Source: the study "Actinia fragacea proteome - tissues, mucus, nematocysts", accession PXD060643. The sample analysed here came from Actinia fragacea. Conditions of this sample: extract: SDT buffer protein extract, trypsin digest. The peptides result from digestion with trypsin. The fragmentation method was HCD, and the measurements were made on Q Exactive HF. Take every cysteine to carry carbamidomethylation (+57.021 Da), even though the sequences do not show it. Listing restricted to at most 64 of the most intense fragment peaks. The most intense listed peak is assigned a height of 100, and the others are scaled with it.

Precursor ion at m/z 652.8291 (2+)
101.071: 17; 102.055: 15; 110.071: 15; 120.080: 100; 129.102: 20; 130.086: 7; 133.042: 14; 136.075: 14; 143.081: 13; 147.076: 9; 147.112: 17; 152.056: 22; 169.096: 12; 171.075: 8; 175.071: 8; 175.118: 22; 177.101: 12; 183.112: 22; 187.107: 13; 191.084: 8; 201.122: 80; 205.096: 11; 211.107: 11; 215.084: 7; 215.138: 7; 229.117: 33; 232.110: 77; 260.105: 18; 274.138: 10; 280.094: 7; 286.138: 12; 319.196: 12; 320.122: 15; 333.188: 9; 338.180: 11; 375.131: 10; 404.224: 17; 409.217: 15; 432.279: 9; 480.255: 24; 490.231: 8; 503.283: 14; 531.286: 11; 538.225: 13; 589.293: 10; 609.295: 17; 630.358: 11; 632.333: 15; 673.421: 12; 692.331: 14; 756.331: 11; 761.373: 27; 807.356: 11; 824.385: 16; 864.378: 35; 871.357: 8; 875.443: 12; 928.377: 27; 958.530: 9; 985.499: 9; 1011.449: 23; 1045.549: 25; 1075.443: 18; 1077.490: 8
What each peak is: y1 (147.112), y3 (319.196), y4 (432.279), y7 (673.421), y10 (1045.549), b2 (260.105), b3 (375.131), y1-H2O (129.102), y1-NH3 (130.086), y2-NH3 (201.122), a1 (133.042), a2 (232.110), imm Q (101.071), imm E (102.055)
Peptide call: CVDEQGLALTAK, probability 99%
Mods: only the fixed ones
Chemical formula: C54H93N15O20S
Monoisotopic mass: 1303.6442 Da
Precursor mass error: -0.4 ppm
Explained intensity: 30%
Cleavages seen: 6 of 11
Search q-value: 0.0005
Source protein: Late endosomal/lysosomal adaptor and MAPK and MTOR activator 5 (LOC116289328, A0A6P8HA96)
Residues: 23-34
Neutral mass: 1303.644 Da
Specificity: one end was not made by the enzyme
Residues the ladder does not order: C1-V2, E4-Q5, G6-A8, T10-A11